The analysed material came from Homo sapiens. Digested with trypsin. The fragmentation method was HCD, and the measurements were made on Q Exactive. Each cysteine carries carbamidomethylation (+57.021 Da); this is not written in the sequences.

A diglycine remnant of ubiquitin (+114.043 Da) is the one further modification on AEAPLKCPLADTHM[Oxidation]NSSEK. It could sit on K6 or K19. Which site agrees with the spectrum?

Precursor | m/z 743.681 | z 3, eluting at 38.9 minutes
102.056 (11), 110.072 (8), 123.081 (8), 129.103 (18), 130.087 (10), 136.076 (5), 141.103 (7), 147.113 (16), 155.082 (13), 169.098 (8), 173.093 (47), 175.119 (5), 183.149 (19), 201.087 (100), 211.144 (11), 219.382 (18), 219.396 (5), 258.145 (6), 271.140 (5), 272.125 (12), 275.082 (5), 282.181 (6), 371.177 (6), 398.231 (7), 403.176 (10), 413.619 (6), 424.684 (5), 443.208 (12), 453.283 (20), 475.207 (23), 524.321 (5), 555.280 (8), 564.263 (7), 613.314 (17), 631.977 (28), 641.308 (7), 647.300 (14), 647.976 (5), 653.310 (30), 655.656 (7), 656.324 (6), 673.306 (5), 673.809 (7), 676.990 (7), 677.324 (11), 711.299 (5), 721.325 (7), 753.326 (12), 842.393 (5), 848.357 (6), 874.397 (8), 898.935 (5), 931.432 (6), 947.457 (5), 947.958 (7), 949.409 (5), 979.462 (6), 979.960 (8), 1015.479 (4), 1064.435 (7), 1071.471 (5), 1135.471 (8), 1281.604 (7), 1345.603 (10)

The modified residue is K6: AEAPLK[GG]CPLADTHM[Oxidation]NSSEK. On the basis of y1 at 147.113, y8^2 at 475.207 and y13^2 at 753.326, the site that fits is K6, not K19.

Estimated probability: 99%
Annotation:
147.113: y1
564.263: y5
711.299: y6
848.357: y7
424.684: y7^2
949.409: y8
475.207: y8^2
1064.435: y9
1135.471: y10
1345.603: y12
673.306: y12^2
753.326: y13^2
874.397: y14^2
979.462: y16^2
653.310: y16^3
676.990: y17^3
201.087: b2
272.125: b3
129.103: y1-H2O
130.087: y1-NH3
258.145: y2-H2O
647.300: y6-CH4SO
443.208: y8-CH4SO^2
1071.471: y10-CH4SO
1281.604: y12-CH4SO
641.308: y12-CH4SO^2
721.325: y13-CH4SO^2
842.393: y14-CH4SO^2
947.457: y16-CH4SO^2
173.093: a2
141.103: int. AP-CO
169.098: int. AP
183.149: int. PL-CO
211.144: int. PL
282.181: int. APL
371.177: int. CPL
403.176: int. K[GG]C
453.283: int. PLK[GG]
524.321: int. APLK[GG]
613.314: int. PLK[GG]C
102.056: imm(E)
110.072: imm(H)
673.809: y12^2 iso1
677.324: y17^3 iso1
947.958: y16-CH4SO^2 iso1
979.960: y16^2 iso1